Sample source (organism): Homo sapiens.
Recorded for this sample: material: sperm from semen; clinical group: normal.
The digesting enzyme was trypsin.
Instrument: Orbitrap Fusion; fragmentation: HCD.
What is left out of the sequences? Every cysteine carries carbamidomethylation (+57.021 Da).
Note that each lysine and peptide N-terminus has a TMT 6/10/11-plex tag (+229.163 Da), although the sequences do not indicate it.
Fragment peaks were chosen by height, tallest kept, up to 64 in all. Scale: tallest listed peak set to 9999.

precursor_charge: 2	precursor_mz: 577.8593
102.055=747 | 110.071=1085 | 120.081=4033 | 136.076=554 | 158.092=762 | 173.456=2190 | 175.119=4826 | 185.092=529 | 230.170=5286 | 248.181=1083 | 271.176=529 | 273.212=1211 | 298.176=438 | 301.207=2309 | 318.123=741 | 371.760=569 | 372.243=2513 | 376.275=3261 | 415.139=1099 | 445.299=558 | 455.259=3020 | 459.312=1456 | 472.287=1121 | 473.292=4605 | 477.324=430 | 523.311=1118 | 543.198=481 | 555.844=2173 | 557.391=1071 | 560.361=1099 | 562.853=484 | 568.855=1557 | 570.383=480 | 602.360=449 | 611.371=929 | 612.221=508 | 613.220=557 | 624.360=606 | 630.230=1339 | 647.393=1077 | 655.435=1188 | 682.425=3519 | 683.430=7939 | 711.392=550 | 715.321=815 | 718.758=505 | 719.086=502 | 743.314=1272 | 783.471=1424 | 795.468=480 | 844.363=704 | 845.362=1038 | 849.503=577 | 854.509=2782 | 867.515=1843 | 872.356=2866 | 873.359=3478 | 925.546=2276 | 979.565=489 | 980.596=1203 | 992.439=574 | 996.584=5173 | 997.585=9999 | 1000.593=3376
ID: AATPLPSLR, 99%
Modified residues: only the fixed ones; Elemental formula: C49[13C]4H92N13[15N]O14; Intensity explained: 43%; Bond coverage: 6 of 8; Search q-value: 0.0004; From protein: TSC22 domain family protein 4 (TSC22D4, Q9Y3Q8); Protein's organism: Homo sapiens
Peak identities:
102.055=747 [?] | 110.071=1085 [?] | 120.081=4033 [?] | 136.076=554 [?] | 158.092=762 [y1-NH3] | 173.456=2190 [?] | 175.119=4826 [y1] | 185.092=529 [?] | 230.170=5286 [tag ion] | 248.181=1083 [?] | 271.176=529 [y2-NH3] | 273.212=1211 [a1] | 298.176=438 [internal LPS] | 301.207=2309 [b1] | 318.123=741 [?] | 371.760=569 [?] | 372.243=2513 [b2] | 376.275=3261 [?] | 415.139=1099 [?] | 445.299=558 [a3] | 455.259=3020 [y4-NH3] | 459.312=1456 [?] | 472.287=1121 [y4] | 473.292=4605 [b3] | 477.324=430 [?] | 523.311=1118 [?] | 543.198=481 [?] | 555.844=2173 [?] | 557.391=1071 [?] | 560.361=1099 [?] | 562.853=484 [?] | 568.855=1557 [precursor-H2O(2+)] | 570.383=480 [?] | 602.360=449 [?] | 611.371=929 [?] | 612.221=508 [?] | 613.220=557 [?] | 624.360=606 [?] | 630.230=1339 [?] | 647.393=1077 [?] | 655.435=1188 [a5] | 682.425=3519 [y6] | 683.430=7939 [b5] | 711.392=550 [?] | 715.321=815 [?] | 718.758=505 [?] | 719.086=502 [?] | 743.314=1272 [?] | 783.471=1424 [y7] | 795.468=480 [?] | 844.363=704 [?] | 845.362=1038 [?] | 849.503=577 [b7-H2O] | 854.509=2782 [y8] | 867.515=1843 [b7] | 872.356=2866 [?] | 873.359=3478 [?] | 925.546=2276 [?] | 979.565=489 [?] | 980.596=1203 [b8] | 992.439=574 [?] | 996.584=5173 [?] | 997.585=9999 [?] | 1000.593=3376 [?]